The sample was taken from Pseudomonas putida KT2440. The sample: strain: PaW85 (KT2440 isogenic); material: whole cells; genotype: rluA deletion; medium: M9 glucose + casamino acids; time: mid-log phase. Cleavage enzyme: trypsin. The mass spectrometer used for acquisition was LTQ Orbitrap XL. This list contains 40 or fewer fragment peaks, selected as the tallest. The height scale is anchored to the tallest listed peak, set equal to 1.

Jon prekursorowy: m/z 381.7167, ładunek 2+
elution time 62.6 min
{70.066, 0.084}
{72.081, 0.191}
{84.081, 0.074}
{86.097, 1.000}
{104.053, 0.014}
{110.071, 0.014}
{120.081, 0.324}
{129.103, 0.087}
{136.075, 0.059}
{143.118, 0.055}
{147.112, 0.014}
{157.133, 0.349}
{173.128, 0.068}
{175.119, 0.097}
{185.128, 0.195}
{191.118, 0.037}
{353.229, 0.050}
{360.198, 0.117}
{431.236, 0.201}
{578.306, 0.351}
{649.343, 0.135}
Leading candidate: LAFAGQR
Chance of being right: 99%
Chemical formula: C34H55N11O9
Calculated mass: 761.4184 Da
Intensity explained: 79%
Bond coverage: 5 of 6
Source protein: Response regulator GacA (uvrY, Q88FJ6)
Protein's organism: Pseudomonas putida
Measured neutral mass: 761.419 Da
Stretches of unproven order: G5-Q6
Labelled peaks:
{70.066, 0.084} "?"
{72.081, 0.191} "?"
{84.081, 0.074} "?"
{86.097, 1.000} "Imm-L/I"
{104.053, 0.014} "?"
{110.071, 0.014} "?"
{120.081, 0.324} "Imm-F"
{129.103, 0.087} "?"
{136.075, 0.059} "?"
{143.118, 0.055} "?"
{147.112, 0.014} "?"
{157.133, 0.349} "a2"
{173.128, 0.068} "?"
{175.119, 0.097} "y1"
{185.128, 0.195} "b2"
{191.118, 0.037} "?"
{353.229, 0.050} "?"
{360.198, 0.117} "y3"
{431.236, 0.201} "y4"
{578.306, 0.351} "y5"
{649.343, 0.135} "y6"